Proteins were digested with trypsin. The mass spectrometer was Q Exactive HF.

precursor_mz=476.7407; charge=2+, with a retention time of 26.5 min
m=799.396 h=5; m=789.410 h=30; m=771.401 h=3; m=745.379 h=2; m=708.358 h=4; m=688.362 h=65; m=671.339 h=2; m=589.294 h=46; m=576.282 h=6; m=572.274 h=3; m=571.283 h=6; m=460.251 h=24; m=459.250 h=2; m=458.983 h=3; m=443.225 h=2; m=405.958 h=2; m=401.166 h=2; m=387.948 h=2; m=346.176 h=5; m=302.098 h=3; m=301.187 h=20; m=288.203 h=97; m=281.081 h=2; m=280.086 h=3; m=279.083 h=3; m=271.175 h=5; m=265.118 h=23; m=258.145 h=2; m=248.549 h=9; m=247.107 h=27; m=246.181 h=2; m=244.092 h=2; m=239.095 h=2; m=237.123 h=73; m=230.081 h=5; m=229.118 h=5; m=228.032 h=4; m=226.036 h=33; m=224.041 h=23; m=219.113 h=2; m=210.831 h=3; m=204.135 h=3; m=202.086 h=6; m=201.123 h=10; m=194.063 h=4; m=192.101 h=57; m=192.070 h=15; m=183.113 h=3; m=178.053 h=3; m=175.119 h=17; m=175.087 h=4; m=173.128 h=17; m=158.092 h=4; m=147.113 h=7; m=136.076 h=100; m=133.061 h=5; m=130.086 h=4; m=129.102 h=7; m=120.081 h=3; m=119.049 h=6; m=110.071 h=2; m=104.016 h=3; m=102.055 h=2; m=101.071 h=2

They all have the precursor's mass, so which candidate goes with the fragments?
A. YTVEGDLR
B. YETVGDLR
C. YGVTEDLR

A, peptide YTVEGDLR. For the b and y ions, the match counts are 7 for A, 4 for B and 3 for C.

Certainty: secure, 99%
Assigned peaks:
y1+: 175.119
y2+: 288.203
y4+: 460.251
y5+: 589.294
y6+: 688.362
y7+: 789.410
b2+: 265.118
y1-NH3+: 158.092
y2-NH3+: 271.175
y4-NH3+: 443.225
y5-H2O+: 571.283
y6-NH3+: 671.339
y7-H2O+: 771.401
b2-H2O+: 247.107
b3-H2O+: 346.176
a2+: 237.123
internal TV-CO: 173.128
internal TV-H2O: 183.113
internal TV: 201.123
internal VE: 229.118
internal EGD: 302.098
internal VEGD: 401.166
E immonium: 102.055
Y immonium: 136.076